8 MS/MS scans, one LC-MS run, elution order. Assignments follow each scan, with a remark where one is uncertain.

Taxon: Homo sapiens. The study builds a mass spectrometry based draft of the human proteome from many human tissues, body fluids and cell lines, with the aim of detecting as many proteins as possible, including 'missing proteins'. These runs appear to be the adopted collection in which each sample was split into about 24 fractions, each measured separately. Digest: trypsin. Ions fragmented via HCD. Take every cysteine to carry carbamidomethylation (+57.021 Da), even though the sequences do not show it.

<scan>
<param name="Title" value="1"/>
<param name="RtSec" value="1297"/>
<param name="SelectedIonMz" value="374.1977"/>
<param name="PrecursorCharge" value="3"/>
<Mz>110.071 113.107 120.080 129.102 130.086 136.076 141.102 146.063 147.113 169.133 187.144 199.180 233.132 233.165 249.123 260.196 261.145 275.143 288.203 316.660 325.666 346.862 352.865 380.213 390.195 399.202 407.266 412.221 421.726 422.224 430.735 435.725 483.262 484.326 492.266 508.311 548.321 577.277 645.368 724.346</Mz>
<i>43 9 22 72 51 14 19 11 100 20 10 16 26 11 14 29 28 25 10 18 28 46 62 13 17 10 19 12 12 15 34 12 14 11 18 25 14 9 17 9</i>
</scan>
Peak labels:
147.113 → y1
260.196 → y2
407.266 → y3
508.311 → y4
645.368 → y5
380.213 → y6^2+
430.735 → y7^2+
129.102 → y1-H2O
130.086 → y1-NH3
421.726 → y7-H2O^2+
422.224 → y7-NH3^2+
412.221 → b4-CH4SO
233.132 → a2
352.865 → precursor-CH4SO^3+
249.123 → internal TF
110.071 → Imm-H
120.080 → Imm-F
Assignment: M[Oxidation]LTNHTFIK - 99%
Explained intensity: 60% | Taxon: Homo sapiens | Residues the ladder does not order: M1-L2

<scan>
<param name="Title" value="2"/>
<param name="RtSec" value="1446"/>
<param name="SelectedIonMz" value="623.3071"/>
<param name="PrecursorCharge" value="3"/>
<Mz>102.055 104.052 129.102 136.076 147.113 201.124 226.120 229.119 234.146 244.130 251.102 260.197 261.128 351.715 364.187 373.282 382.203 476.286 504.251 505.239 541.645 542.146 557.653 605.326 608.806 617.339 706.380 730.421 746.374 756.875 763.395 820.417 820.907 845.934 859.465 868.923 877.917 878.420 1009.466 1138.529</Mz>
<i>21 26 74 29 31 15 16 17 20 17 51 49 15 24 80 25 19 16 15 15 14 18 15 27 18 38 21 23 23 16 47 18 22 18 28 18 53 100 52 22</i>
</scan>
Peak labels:
147.113 → y1
234.146 → y2
476.286 → y4
605.326 → y5
706.380 → y6
763.395 → y7
382.203 → y7^2+
878.420 → y8
1009.466 → y9
505.239 → y9^2+
820.417 → y14^2+
877.917 → y15^2+
229.119 → b2
617.339 → b5
730.421 → b6
859.465 → b7
129.102 → y1-H2O
746.374 → y7-NH3
868.923 → y15-H2O^2+
201.124 → a2
244.130 → internal DK
261.128 → internal LM[Oxidation]
504.251 → internal DKLM[Oxidation]
102.055 → Imm-E
104.052 → Imm-M
Assignment: IDKLM[Oxidation]IEMDGTENKSK - 98%
Explained intensity: 64% | Taxon: Homo sapiens | Residues the ladder does not order: K3-M5, N13-K14

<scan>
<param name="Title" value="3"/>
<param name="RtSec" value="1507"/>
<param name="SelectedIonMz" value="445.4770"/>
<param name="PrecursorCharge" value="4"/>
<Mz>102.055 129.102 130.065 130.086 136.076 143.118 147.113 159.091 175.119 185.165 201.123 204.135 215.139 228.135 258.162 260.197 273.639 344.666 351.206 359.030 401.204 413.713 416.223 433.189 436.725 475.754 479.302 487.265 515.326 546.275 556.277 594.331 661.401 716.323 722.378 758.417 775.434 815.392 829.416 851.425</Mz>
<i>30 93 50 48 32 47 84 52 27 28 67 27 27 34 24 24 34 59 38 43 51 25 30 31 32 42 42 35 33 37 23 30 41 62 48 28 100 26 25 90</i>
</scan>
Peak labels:
147.113 → y1
204.135 → y2
351.206 → y3
479.302 → y4
594.331 → y5
722.378 → y6
851.425 → y7
475.754 → y8^2+
546.275 → b4
273.639 → b4^2+
829.416 → b6
129.102 → y1-H2O
130.086 → y1-NH3
433.189 → internal M[Oxidation]RE
102.055 → Imm-E
159.091 → Imm-W
Assignment: IM[Oxidation]REPWVEQDKFGK - 99%
Explained intensity: 44% | Taxon: Homo sapiens | Residues the ladder does not order: I1-E4, P5-W6

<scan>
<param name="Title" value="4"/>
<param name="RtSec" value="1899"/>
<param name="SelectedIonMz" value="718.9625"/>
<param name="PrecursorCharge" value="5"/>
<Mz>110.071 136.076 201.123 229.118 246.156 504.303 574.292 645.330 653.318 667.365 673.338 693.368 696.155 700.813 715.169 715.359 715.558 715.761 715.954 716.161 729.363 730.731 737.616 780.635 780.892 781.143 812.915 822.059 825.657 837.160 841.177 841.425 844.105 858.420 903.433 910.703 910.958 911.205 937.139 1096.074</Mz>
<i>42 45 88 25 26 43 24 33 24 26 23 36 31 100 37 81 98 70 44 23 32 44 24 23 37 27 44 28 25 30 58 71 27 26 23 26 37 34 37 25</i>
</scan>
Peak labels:
246.156 → y2
574.292 → y5
645.330 → y6
700.813 → y12^2+
229.118 → b2
730.731 → b18^3+
844.105 → b21^3+
201.123 → a2
715.359 → precursor-NH3^5+
110.071 → Imm-H
136.076 → Imm-Y
715.558 → precursor-NH3^5+ M+1
715.761 → precursor-NH3^5+ M+2
Assignment: DLNKDGKLDKDEIRHWILPQDYDHAQAEAR isolated at M+1 - 50%; else DLN[Deamidated]KDGKLDKDEIRHWILPQDYDHAQAEAR - 10%
The extra dalton could be deamidation or an isotope peak.

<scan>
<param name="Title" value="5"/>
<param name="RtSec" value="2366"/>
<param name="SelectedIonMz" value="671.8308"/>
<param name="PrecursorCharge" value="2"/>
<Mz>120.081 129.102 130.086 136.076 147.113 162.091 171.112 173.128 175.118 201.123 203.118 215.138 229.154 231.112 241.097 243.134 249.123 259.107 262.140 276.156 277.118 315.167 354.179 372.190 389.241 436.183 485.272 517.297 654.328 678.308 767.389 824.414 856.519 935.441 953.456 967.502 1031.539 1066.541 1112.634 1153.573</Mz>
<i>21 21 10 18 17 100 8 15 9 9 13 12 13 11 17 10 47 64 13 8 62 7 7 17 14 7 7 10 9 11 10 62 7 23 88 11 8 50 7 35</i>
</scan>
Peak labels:
147.113 → y1
276.156 → y2
389.241 → y3
517.297 → y4
767.389 → y6
824.414 → y7
953.456 → y8
1066.541 → y9
1153.573 → y10
277.118 → b2
129.102 → y1-H2O
130.086 → y1-NH3
935.441 → y8-H2O
259.107 → b2-H2O
372.190 → b3-H2O
162.091 → a1
249.123 → a2
173.128 → internal SI-CO
201.123 → internal SI
215.138 → internal IE-CO
243.134 → internal IE
436.183 → internal GSYQ
120.081 → Imm-F
136.076 → Imm-Y
Assignment: [Acetyl]-FSIEGSYQLEK - 99%
Explained intensity: 82% | Taxon: Homo sapiens | Residues the ladder does not order: S6-Y7

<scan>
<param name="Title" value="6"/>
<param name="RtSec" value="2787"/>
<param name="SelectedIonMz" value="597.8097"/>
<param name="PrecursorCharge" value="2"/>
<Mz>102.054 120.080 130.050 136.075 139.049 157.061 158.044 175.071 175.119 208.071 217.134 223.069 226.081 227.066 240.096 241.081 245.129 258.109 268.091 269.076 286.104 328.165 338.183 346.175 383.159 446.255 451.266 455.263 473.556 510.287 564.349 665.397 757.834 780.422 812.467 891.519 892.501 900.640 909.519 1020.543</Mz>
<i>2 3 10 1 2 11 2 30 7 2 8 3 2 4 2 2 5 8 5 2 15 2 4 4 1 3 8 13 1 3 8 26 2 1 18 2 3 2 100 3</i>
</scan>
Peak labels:
175.119 → y1
338.183 → y2
451.266 → y3
564.349 → y4
665.397 → y5
812.467 → y6
909.519 → y7
455.263 → y7^2+
158.044 → b1
286.104 → b2
383.159 → b3
892.501 → y7-NH3
446.255 → y7-H2O^2+
1020.543 → y8-NH3
510.287 → y8-H2O^2+
268.091 → b2-H2O
269.076 → b2-NH3
130.050 → a1
258.109 → a2
217.134 → internal PF-CO
245.129 → internal PF
328.165 → internal PFT-H2O
346.175 → internal PFT
120.080 → Imm-F
136.075 → Imm-Y
Assignment: [Acetyl]-DQPFTILYR - 99%
Explained intensity: 79% | Taxon: Homo sapiens | Residues the ladder does not order: none

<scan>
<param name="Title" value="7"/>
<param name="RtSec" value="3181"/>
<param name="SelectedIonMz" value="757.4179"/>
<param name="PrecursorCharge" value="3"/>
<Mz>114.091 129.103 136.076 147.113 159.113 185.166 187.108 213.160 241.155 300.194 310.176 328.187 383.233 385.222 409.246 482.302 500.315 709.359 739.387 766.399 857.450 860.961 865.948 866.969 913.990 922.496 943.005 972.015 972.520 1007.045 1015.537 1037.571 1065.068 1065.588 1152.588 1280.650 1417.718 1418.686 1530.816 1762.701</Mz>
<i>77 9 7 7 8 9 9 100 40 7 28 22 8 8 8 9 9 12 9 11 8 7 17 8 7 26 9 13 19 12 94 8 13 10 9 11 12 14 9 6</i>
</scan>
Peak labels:
147.113 → y1
310.176 → y2
1152.588 → y9
1280.650 → y10
709.359 → y11^2+
865.948 → y14^2+
922.496 → y15^2+
972.015 → y16^2+
1015.537 → y17^2+
1065.068 → y18^2+
241.155 → b2
328.187 → b3
129.103 → y1-H2O
857.450 → y14-NH3^2+
913.990 → y15-NH3^2+
1007.045 → y17-NH3^2+
409.246 → b4-H2O
972.520 → b17-NH3^2+
114.091 → a1
213.160 → a2
300.194 → a3
159.113 → internal VS-CO
187.108 → internal VS
136.076 → Imm-Y
Assignment: [Acetyl]-VVSVLTVLHQDWLNGKEYK - 90%
Explained intensity: 79% | Residues the ladder does not order: T6-L8, D11-E17

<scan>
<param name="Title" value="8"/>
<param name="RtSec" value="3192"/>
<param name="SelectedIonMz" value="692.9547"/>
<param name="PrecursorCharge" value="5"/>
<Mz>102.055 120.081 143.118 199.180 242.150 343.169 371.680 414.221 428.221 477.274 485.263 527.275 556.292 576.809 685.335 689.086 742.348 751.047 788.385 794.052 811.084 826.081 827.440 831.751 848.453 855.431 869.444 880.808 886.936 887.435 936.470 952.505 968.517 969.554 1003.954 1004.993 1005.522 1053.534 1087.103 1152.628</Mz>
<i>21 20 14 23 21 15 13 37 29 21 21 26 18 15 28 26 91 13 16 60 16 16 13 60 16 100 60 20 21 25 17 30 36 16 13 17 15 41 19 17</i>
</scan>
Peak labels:
477.274 → y4
952.505 → y8
1053.534 → y9
527.275 → y9^2+
576.809 → y10^2+
886.936 → y16^2+
936.470 → y17^2+
1004.993 → y18^2+
751.047 → y20^3+
794.052 → y21^3+
831.751 → y22^3+
869.444 → y23^3+
556.292 → b6
685.335 → b7
343.169 → b7^2+
742.348 → b8
371.680 → b8^2+
855.431 → b9
428.221 → b9^2+
968.517 → b10
827.440 → a9
242.150 → internal QI
485.263 → internal LLEE
102.055 → Imm-E
120.081 → Imm-F
887.435 → y16^2+ M+1
Assignment: GSRPSAEGLLLEELHVFEDSAAVTSM[Oxidation]QISSKR - 90%
Explained intensity: 76% | Taxon: Homo sapiens | Residues the ladder does not order: G1-A6, E13-L14, F17-A22, S25-I28, S29-R32